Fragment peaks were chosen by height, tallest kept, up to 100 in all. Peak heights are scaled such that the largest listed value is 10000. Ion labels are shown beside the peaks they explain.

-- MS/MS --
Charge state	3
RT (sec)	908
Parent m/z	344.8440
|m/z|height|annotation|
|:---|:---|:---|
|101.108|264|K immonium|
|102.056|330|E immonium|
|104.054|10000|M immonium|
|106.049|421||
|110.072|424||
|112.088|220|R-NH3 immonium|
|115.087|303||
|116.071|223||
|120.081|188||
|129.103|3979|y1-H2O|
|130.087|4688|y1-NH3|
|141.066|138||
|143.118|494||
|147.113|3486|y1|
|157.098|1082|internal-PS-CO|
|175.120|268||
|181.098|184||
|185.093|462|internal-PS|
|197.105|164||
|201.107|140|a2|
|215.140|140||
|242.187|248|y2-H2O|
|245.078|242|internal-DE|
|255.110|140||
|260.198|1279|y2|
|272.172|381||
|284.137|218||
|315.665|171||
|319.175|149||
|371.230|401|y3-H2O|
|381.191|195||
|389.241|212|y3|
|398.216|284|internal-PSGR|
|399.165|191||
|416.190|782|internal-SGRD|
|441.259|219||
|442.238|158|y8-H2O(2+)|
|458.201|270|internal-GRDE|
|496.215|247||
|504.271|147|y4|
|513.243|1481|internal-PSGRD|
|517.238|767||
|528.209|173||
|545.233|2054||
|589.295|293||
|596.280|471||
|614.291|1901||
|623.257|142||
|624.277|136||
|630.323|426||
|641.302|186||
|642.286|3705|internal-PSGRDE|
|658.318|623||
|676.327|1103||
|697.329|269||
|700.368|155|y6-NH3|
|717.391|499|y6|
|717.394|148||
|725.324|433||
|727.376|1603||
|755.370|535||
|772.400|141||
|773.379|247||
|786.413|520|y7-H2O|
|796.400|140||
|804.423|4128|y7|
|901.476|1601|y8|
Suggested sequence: MPSGRDELK (99%)
PTMs: none | Molecular formula: C42H73N13O15S | Monoisotopic mass: 1031.5070 Da | Mass error: +3.1 ppm | Cleavages seen: 7 of 8 | Protein's organism: Equus caballus | Neutral mass: 1031.510 Da | Order not shown by the fragments: G4-R5

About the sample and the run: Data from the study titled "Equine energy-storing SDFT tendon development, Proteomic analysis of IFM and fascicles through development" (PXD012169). Species sampled: Equus caballus. Experimental condition: material: superficial digital flexor tendon interfascicular matrix. For digestion, trypsin was used. MS used: Q Exactive.